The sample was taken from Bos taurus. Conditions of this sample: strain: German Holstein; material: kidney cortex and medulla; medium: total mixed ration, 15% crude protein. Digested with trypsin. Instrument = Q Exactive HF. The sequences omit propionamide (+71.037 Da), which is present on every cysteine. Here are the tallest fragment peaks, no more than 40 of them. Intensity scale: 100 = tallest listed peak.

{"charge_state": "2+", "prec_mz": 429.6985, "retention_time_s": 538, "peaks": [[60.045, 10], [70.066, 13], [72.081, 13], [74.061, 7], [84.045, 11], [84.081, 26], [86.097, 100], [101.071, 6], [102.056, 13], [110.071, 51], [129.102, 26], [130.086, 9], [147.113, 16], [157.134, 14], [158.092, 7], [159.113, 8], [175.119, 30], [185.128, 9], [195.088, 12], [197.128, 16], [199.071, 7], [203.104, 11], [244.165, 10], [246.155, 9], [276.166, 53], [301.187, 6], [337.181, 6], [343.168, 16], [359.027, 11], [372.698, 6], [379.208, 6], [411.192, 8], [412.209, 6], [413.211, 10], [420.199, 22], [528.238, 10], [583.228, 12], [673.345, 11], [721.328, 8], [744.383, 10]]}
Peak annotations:
175.12 → y1 +R
276.17 → y2 +T
721.33 → y6
195.09 → b2 +HG
583.23 → b5 +CVD
158.09 → y1-NH3
72.08 → Imm-V
74.06 → Imm-T
110.07 → Imm-H
Peptide: HGCVDTR (0.90)
Mods: only the fixed ones
Intensity explained: 30%
Cleavages seen: 4 of 6
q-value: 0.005
Residues the ladder does not order: C3-D5